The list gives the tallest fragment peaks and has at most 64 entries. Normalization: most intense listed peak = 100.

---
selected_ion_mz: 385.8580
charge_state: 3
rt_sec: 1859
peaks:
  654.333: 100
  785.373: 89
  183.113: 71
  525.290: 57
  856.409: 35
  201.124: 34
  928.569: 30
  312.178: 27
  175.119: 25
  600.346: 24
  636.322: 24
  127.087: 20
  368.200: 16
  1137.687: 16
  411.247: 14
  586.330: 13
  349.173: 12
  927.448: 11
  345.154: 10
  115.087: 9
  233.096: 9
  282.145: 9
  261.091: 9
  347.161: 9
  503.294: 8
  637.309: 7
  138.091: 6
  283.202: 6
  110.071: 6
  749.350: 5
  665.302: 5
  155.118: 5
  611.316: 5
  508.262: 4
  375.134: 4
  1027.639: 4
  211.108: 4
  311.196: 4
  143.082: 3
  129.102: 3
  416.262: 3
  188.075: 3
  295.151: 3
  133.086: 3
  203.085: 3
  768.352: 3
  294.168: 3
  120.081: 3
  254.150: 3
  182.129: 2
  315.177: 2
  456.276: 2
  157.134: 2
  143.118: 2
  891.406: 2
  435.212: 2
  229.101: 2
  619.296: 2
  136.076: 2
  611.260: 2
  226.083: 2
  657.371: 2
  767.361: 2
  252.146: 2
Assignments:
ion	m/z
y1	175.119
y2	312.178
y3	411.247
y4	525.290
y5	654.333
y6	785.373
y7	856.409
y8	927.448
y2-H2O	294.168
y2-NH3	295.151
y4-NH3	508.262
y5-H2O	636.322
y5-NH3	637.309
y6-H2O	767.361
y6-NH3	768.352
b2-H2O	211.108
b3-H2O	282.145
a2	201.124
int AA-CO	115.087
int AA	143.082
int AM	203.085
int ME-CO	233.096
int ME	261.091
int MEN	375.134
immonium H	110.071
Top hit: EVAAMENVHR [almost certain, 99%]
Modified residues: none
Formula: C47H78N16O16S
Monoisotopic mass: 1154.5502 Da
Explained intensity: 61%
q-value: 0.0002
Species: Homo sapiens
Observed mass: 1154.552 Da

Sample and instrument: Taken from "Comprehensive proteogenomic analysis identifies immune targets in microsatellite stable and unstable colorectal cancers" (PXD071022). Sample species: Homo sapiens. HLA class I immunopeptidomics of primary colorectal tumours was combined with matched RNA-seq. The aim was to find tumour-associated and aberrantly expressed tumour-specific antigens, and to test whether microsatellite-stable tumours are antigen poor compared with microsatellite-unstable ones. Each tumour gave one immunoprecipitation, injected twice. Conditions of this sample: material: primary tumor tissue (colon); clinical group: colorectal adenocarcinoma; extract: HLA class I peptides (W6/32 immunoprecipitation). The samples were not digested with a protease. The instrument in this experiment was Orbitrap Ascend.